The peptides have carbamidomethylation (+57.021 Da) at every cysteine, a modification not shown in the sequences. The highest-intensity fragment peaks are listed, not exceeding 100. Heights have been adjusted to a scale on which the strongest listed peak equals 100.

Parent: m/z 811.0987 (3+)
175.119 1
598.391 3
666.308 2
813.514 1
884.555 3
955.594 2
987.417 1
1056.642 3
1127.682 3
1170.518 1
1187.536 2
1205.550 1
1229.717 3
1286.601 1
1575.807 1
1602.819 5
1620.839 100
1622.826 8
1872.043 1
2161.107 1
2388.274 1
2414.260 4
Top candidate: (carb)-KVCEAGESTLSVATAASKPLIQK
Certainty: weak
Close rivals: none
Assignments: y5 (598.391); y7 +SK (813.514); y8 +A (884.555); y9 +A (955.594); y10 +T (1056.642); y11 +A (1127.682); y19 (1872.043); y21 +CE (2161.107); b11 (1205.550); b9-H2O (987.417); b11-H2O (1187.536); b12-H2O (1286.601)

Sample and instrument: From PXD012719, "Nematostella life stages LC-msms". The sample was prepared from Nematostella vectensis. Enzyme: trypsin. Instrument of acquisition: Q Exactive. Fragment m/z values are singly charged equivalents where a charge could be assigned, and as recorded otherwise.